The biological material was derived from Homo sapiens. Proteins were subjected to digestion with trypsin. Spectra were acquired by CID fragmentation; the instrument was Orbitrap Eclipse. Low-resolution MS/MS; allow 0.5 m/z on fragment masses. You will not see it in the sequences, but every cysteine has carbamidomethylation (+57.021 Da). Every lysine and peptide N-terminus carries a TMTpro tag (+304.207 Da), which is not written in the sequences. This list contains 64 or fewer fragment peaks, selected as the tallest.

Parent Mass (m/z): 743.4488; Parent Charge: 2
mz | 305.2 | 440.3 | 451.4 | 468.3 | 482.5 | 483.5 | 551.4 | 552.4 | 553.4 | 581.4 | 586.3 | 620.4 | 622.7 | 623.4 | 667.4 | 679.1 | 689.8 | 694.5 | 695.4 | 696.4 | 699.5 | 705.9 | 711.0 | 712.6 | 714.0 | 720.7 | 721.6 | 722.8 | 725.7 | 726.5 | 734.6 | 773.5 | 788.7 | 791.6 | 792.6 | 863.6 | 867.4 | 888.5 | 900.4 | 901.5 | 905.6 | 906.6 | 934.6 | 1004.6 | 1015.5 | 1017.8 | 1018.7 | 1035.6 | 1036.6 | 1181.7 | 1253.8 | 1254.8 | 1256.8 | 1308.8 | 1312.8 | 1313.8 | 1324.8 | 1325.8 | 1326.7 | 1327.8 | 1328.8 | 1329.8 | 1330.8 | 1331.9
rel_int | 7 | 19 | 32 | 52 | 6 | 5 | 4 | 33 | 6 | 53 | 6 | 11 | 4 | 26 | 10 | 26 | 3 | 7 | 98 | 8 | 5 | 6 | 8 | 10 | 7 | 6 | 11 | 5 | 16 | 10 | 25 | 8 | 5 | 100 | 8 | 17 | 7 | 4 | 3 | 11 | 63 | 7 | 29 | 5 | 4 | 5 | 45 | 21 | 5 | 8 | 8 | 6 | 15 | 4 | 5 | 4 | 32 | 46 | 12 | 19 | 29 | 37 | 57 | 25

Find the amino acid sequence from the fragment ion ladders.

A precursor at m/z 743.4488 with charge 2+ means a neutral mass of 1484.883 Da.

y fragments, read from the C-terminus, starting with one water and one proton (19.018):
y1 451.4: +432.4 = K(+304.21)
y2 552.4: +101.0 = T
y3 623.4: +71.0 = A
y4 694.5: +71.1 = A
y5 791.6: +97.1 = P
y6 905.6: +114.0 = N
y7 1018.7: +113.1 = L/I
From the final y ion to the whole peptide (MH+): 467.2 = Y with the terminal +304.21

b ions in order from the N-terminus, measured from a proton (1.007):
b1 468.3: +467.3 = Y with the terminal +304.21
b2 581.4: +113.1 = L/I
b3 695.4: +114.0 = N
b5 863.6: +168.2 = a gap (could be A + P, in either order)
b6 934.6: +71.0 = A
b7 1035.6: +101.0 = T
From the last b ion to the whole peptide (MH+, less water): 432.3 = K(+304.21)

With a calculated mass of 1484.885 Da, YINPAATK is the matched peptide. The steps do not tell L from I, so the letters chosen there are not shown by the ladders.

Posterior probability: 0.99
Matched peaks:
440.3: a1
451.4: y1
468.3: b1
552.4: y2
581.4: b2
623.4: y3
667.4: a3
694.5: y4
695.4: b3
696.4: b3 M+1
734.6: p-H2O 2+
773.5: y5-H2O
791.6: y5
863.6: b5
888.5: y6-NH3
905.6: y6
934.6: b6
1018.7: y7
1035.6: b7
1036.6: b7 M+1